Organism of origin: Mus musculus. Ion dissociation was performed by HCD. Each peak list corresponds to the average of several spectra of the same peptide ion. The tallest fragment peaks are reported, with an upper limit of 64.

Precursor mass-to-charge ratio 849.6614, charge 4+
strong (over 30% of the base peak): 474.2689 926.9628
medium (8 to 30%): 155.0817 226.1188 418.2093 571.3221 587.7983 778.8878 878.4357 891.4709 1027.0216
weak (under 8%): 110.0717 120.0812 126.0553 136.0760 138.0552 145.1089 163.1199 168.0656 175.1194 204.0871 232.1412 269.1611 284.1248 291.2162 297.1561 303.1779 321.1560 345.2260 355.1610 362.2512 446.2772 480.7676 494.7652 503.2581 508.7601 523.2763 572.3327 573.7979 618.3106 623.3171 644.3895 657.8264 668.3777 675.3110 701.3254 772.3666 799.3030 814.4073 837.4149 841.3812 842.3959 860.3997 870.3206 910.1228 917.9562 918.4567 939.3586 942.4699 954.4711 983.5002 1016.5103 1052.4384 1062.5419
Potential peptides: {"[iTRAQ4plex]-SLEPPPGS[Phospho]PGEASLPGAAPSLQDEVREAEAGR": "near certain, 99%"}
PTMs: an iTRAQ 4-plex tag on the N-terminus and phosphorylation on S8; Elemental formula: C138[13C]3H228N40[15N]O54P; Backbone bonds with an ion: 16 of 31; Protein's organism: Mus musculus; Order not fixed by the main ion series: P6-E11, G16-A17, P19-D23, E24-E27, A28-E29, A30-G31
Peak annotations:
m/z 175.1194: y1
m/z 303.1779: y3
m/z 503.2581: y5
m/z 1016.5103: y9
m/z 508.7601: y9++
m/z 778.8878: y14++
m/z 814.4073: y15++
m/z 878.4357: y17++
m/z 926.9628: y18++
m/z 618.3106: y18+++
m/z 983.5002: y19++
m/z 1027.0216: y20++
m/z 1062.5419: y21++
m/z 232.1412: b1
m/z 345.2260: b2
m/z 474.2689: b3
m/z 571.3221: b4
m/z 668.3777: b5
m/z 917.9562: y18-H2O++
m/z 918.4567: y18-NH3++
m/z 891.4709: b8-H3PO4
m/z 446.2772: a3
m/z 155.0817: int. PG
m/z 226.1188: int. PGA
m/z 284.1248: int. PGE
m/z 297.1561: int. PGAA
m/z 355.1610: int. PGEA
m/z 145.1089: cleaved tag
m/z 572.3327: b4 isotope